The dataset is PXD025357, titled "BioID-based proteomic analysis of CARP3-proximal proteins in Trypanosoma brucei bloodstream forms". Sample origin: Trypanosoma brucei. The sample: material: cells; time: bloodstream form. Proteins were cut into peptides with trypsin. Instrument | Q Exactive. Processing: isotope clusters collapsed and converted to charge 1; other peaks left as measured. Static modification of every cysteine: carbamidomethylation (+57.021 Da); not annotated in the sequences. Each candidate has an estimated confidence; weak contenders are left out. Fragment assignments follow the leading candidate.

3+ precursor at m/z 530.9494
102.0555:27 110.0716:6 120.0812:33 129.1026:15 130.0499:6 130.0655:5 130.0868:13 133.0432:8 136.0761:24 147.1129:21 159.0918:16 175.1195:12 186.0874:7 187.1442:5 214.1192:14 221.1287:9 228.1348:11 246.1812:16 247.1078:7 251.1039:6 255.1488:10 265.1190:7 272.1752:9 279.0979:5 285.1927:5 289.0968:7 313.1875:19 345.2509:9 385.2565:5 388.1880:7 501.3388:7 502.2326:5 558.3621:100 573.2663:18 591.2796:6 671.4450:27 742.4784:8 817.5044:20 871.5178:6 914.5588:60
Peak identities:
* 102.0555 = a1+
* 129.1026 = y1-H2O+
* 130.0868 = y1-NH3+
* 136.0761 = immonium Y
* 147.1129 = y1+
* 186.0874 = internal NA
* 214.1192 = internal GGV
* 228.1348 = internal LN
* 246.1812 = y2+
* 265.1190 = a2+
* 313.1875 = internal GGVV
* 345.2509 = y3+
* 388.1880 = b3-H2O+
* 501.3388 = y5+
* 502.2326 = b4-H2O+
* 558.3621 = y6+
* 573.2663 = b5-H2O+
* 591.2796 = b5+
* 671.4450 = y7+
* 742.4784 = y8+
* 871.5178 = y9+
Possible sequences:
1) EYLNAEEALGGVVVK (99%)
Modified residues: none
Formula: C71H115N17O24
Monoisotopic mass: 1589.8301 Da
Mass error: -2.3 ppm
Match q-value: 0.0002
Source protein: ATP synthase, putative (Tb11.01.1190, Q383Y7)
Location: 164-178
Organism: Trypanosoma brucei
Precursor neutral mass: 1589.826 Da
Residues whose order the peaks leave open: E1-A5, G11-V12